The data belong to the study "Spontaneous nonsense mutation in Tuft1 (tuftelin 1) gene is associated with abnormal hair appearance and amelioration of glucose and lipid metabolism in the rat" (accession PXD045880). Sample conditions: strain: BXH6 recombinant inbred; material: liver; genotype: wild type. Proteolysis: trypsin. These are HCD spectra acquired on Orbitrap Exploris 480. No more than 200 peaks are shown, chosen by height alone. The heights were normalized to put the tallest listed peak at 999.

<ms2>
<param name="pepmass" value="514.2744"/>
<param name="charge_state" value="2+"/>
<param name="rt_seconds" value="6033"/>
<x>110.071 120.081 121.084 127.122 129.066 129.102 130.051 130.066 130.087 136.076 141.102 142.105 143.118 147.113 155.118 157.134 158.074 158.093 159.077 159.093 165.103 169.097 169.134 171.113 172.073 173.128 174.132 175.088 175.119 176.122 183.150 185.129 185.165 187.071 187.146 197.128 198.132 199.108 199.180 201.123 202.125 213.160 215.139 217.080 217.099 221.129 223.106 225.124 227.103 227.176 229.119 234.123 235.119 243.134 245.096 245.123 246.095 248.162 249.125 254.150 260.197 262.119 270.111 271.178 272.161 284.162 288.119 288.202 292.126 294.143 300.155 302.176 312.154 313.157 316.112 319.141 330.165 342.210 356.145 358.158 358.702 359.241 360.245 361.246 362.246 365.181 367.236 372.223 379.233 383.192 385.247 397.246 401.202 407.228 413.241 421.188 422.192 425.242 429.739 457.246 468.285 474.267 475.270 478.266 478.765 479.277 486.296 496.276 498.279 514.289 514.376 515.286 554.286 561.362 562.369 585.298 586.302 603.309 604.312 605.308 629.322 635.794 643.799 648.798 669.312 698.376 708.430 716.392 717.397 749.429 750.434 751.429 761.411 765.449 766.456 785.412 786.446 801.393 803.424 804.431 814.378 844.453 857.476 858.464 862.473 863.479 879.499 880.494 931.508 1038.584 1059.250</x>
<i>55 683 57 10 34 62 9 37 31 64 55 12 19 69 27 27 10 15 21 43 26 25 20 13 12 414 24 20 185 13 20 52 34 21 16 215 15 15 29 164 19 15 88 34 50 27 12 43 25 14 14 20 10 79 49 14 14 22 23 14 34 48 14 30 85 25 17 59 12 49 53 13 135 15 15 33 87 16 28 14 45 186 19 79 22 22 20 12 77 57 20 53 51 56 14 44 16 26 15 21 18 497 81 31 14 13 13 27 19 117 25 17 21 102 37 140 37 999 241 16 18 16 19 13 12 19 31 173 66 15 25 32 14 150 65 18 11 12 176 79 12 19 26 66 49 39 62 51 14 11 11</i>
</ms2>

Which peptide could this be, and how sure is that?
[Gln->pyro-Glu]-QISLEDALR (confident)

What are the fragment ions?
| m/z | ion |
|---|---|
| 175.119 | y1 |
| 288.202 | y2 |
| 359.241 | y3 |
| 474.267 | y4 |
| 603.309 | y5 |
| 716.392 | y6 |
| 358.702 | y6^2 |
| 803.424 | y7 |
| 225.124 | b2 |
| 312.154 | b3 |
| 425.242 | b4 |
| 554.286 | b5 |
| 669.312 | b6 |
| 158.093 | y1-NH3 |
| 271.178 | y2-NH3 |
| 342.210 | y3-NH3 |
| 457.246 | y4-NH3 |
| 585.298 | y5-H2O |
| 698.376 | y6-H2O |
| 785.412 | y7-H2O |
| 294.143 | b3-H2O |
| 407.228 | b4-H2O |
| 197.128 | a2 |
| 284.162 | a3 |
| 397.246 | a4 |
| 157.134 | internal-AL-CO |
| 159.077 | internal-DA-CO |
| 173.128 | internal-IS-CO |
| 185.129 | internal-AL |
| 187.071 | internal-DA |
| 201.123 | internal-IS |
| 215.139 | internal-LE-CO |
| 243.134 | internal-LE |
| 300.155 | internal-DAL |
| 316.112 | internal-EDA |
| 330.165 | internal-SLE |
| 358.158 | internal-LED |
| 174.132 | internal-IS-CO isotope |
| 176.122 | y1 isotope |
| 198.132 | a2 isotope |
| 202.125 | internal-IS isotope |
| 313.157 | b3 isotope |
| 360.245 | y3 isotope |
| 475.270 | y4 isotope |
| 586.302 | y5-H2O isotope |
| 604.312 | y5 isotope |
| 717.397 | y6 isotope |
| 804.431 | y7 isotope |